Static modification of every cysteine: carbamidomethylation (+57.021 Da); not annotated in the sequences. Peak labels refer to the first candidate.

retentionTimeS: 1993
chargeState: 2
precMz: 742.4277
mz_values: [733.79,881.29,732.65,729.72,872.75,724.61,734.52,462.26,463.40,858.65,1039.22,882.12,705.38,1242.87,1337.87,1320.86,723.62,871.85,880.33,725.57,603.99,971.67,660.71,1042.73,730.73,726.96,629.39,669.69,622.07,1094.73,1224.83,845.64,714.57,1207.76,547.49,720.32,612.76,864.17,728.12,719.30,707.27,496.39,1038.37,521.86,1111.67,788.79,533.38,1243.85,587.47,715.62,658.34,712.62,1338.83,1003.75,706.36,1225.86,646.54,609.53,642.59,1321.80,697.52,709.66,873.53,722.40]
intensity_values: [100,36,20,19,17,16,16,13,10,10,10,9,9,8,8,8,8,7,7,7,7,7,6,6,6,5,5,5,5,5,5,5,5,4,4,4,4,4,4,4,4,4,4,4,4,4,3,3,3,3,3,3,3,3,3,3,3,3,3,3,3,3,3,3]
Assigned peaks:
  496.39 b5-NH3
  609.53 b6-NH3
  712.62 y6-NH3
  729.72 y6
  730.73 y6 iso1
  733.79 precursor-H2O(2+)
  858.65 y7
  971.67 y8
  1042.73 y9
  1094.73 b10-NH3
  1111.67 b10
  1207.76 b11-NH3
  1242.87 y11
  1243.85 y11 iso1
  1320.86 b12-NH3
  1321.80 b12-NH3 iso1
Likeliest peptide: QIAEALEARELIK
Probability: 99%
Formula: C65H114N18O21
Calculated monoisotopic mass: 1482.8406 Da
Error: +0.2 ppm
Share of listed intensity explained: 37%
Source protein: Probable RNA-binding protein YqeI (yqeI, P54454)
Observed mass: 1482.841 Da

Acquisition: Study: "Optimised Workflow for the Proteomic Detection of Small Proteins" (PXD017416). Sample organism: Bacillus subtilis subsp. subtilis str. 168. Conditions of this sample: strain: 168 trp+; material: cells (intracellular proteins); extract: Lys-C digest; method: LTQ Orbitrap Elite, CID. Tandem mass spectra were obtained by CID. Low-resolution MS/MS; allow 0.5 m/z on fragment masses.